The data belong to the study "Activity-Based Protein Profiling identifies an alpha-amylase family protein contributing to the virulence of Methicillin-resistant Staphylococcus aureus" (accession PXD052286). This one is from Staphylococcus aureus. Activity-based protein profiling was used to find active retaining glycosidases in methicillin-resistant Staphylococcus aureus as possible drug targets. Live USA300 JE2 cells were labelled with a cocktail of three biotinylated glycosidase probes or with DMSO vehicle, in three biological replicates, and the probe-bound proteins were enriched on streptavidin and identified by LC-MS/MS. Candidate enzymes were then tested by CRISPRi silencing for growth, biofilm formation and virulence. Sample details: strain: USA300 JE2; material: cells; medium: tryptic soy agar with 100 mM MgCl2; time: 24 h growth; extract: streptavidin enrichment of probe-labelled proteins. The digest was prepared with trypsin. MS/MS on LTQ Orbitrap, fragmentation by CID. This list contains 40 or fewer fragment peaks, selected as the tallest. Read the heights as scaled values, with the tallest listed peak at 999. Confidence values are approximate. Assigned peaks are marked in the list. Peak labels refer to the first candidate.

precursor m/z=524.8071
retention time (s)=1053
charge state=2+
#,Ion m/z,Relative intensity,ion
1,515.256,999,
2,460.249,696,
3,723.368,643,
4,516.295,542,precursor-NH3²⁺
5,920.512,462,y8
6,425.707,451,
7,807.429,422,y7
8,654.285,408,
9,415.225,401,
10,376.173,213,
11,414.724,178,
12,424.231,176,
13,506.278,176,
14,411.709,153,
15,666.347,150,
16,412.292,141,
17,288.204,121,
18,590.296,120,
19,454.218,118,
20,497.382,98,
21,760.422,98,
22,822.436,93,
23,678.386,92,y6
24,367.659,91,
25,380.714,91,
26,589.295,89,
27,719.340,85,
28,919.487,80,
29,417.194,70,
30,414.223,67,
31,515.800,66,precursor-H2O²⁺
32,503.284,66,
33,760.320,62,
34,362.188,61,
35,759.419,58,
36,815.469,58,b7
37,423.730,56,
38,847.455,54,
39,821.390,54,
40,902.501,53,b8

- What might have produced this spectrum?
  KIETMVLSK - secure